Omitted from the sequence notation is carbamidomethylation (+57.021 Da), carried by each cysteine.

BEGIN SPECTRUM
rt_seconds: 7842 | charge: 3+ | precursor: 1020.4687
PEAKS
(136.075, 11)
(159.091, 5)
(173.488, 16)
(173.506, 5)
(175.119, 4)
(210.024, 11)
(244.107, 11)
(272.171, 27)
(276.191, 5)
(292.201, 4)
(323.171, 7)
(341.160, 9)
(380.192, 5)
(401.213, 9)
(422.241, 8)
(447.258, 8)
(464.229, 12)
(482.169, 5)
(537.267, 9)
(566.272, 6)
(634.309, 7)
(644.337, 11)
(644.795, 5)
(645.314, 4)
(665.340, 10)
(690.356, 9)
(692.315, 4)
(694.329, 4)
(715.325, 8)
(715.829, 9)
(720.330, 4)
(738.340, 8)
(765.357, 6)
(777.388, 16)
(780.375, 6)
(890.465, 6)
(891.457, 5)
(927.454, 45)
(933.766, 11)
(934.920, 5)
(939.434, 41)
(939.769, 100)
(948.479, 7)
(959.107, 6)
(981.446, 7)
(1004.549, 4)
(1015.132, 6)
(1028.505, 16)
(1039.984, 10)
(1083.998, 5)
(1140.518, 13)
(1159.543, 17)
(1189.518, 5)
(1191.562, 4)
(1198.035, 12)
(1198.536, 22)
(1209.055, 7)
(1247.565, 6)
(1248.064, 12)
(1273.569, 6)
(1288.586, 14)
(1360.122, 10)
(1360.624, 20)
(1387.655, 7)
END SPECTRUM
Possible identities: {"WGPPQVDGGSPISCYAVEMTPADKDEPR": "near certain"}
Modified residues: only the fixed ones
Calculated monoisotopic mass: 3058.3801 Da
Matched intensity: 74%
Backbone bonds with an ion: 17 of 27
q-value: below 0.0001
Protein: Fibronectin type-III domain-containing protein 3A (Fndc3a, Q8BX90)
Protein positions: 683-710
Measured neutral mass: 3058.384 Da
Explained peaks: 136.075 [imm. Y], 159.091 [imm. W], 175.119 [y1], 244.107 [b2], 272.171 [y2], 323.171 [internal PPQ], 341.160 [b3], 380.192 [y6(2+)], 401.213 [y3], 422.241 [internal PPQV], 464.229 [y8(2+)], 482.169 [internal SCYA], 537.267 [internal PPQVD], 566.272 [b5], 644.337 [y5], 644.795 [y11(2+)], 665.340 [b6], 694.329 [y12(2+)], 780.375 [b7], 927.454 [y8], 934.920 [y16(2+)], 939.434 [y26(3+)], 939.769 [y26(3+) 13C], 981.446 [b10], 1028.505 [y9], 1039.984 [y18(2+)], 1140.518 [y21(2+)], 1159.543 [y10], 1189.518 [y22-17(2+)], 1191.562 [b12], 1198.035 [y22(2+)], 1198.536 [y22(2+) 13C], 1247.565 [y23(2+)], 1248.064 [y23(2+) 13C], 1288.586 [y11], 1360.122 [y25(2+)], 1360.624 [y25(2+) 13C], 1387.655 [y12]

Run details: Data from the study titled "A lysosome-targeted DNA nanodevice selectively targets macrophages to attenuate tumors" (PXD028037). The sample was taken from Mus musculus. Proteins were cut into peptides with trypsin. The peptide ions were fragmented by HCD; the mass spectrometer was Orbitrap Fusion Lumos.